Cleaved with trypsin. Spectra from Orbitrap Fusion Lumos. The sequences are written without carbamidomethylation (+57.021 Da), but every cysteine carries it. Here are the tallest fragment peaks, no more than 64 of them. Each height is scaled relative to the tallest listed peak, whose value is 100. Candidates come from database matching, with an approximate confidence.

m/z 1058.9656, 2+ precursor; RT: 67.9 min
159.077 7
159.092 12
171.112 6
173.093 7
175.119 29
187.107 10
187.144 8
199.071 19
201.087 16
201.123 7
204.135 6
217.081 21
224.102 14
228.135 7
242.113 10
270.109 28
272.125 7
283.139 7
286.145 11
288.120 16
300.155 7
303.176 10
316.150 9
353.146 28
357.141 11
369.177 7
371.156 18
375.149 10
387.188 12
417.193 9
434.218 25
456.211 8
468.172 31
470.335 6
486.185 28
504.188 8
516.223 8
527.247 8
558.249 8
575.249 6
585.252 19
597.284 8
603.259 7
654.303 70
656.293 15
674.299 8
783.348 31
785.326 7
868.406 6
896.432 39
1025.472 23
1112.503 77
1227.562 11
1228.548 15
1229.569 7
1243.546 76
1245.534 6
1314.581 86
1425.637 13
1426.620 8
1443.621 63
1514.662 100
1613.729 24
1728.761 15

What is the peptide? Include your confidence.
ESATDVAEAM[+15.9949]AEIEGYMQR, firm

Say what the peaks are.
int SA: 159.077
int VA: 171.112
int AT: 173.093
y1: 175.119
b2-H2O: 199.071
int AE: 201.087
b2: 217.081
b3-H2O: 270.109
int AEA: 272.125
b3: 288.120
int VAE: 300.155
y2: 303.176
int TDV: 316.150
b4-H2O: 371.156
int SATD: 375.149
int ATDV: 387.188
y3-NH3: 417.193
y3: 434.218
b5-H2O: 486.185
b5: 504.188
b6-H2O: 585.252
y4: 597.284
b6: 603.259
y5: 654.303
b7-H2O: 656.293
b7: 674.299
y6: 783.348
b8-H2O: 785.326
y7: 896.432
y8: 1025.472
y10: 1243.546
y11: 1314.581
y12: 1443.621
y13: 1514.662
y14: 1613.729
y15: 1728.761

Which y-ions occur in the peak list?
y1, y2, y3, y4, y5, y6, y7, y8, y10, y11, y12, y13, y14 and y15.

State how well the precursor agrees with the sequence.
Error in ppm: +3.7 (calculated m/z 1058.9617).

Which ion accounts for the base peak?
The peak at m/z 1514.662 is the ion y13, which here means the last 13 residues (AEAMAEIEGYMQR), charge 1+.